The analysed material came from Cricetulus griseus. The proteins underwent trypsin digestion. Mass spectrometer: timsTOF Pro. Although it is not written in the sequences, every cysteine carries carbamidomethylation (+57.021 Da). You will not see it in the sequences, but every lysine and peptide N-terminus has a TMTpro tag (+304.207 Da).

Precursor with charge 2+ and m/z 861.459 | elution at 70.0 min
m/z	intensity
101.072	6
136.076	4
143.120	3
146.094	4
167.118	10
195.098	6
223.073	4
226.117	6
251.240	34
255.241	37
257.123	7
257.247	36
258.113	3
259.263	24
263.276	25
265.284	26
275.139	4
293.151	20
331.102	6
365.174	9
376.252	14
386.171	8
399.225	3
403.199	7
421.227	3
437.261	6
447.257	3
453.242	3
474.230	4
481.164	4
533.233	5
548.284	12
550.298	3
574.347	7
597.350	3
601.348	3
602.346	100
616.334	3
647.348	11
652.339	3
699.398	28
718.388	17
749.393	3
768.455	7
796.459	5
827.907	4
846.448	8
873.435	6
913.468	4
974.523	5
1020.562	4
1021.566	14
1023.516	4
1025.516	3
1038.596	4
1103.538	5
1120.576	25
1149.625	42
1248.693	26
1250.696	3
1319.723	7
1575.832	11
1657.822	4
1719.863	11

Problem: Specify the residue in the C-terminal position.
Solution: Glutamine (Q)

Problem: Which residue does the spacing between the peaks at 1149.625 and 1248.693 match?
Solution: The interval measures 99.068 and matches valine (V), residue mass 99.068.

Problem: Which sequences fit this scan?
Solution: APEPPPQQVAQQQ
Estimated confidence: near certain

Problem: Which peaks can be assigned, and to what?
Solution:
ion	m/z
b3	602.346
b8	1149.625
b4	699.398
b9	1248.693
y10	1120.576
b1	376.252
b7	1021.566
int. PPPQQ	548.284
int. PPPQQV	647.348
b12	1575.832
y3-17	386.171
y3	403.199
b10	1319.723
a3	574.347
a5	768.455
y2-18	257.123
int. PQ	226.117
imm(Q)	101.072
b5	796.459
y10-17	1103.538
y2	275.139
y4	474.230
y9	1023.516
y2-17	258.113
int. PQQVAQ	652.339
int. PPQQV	550.298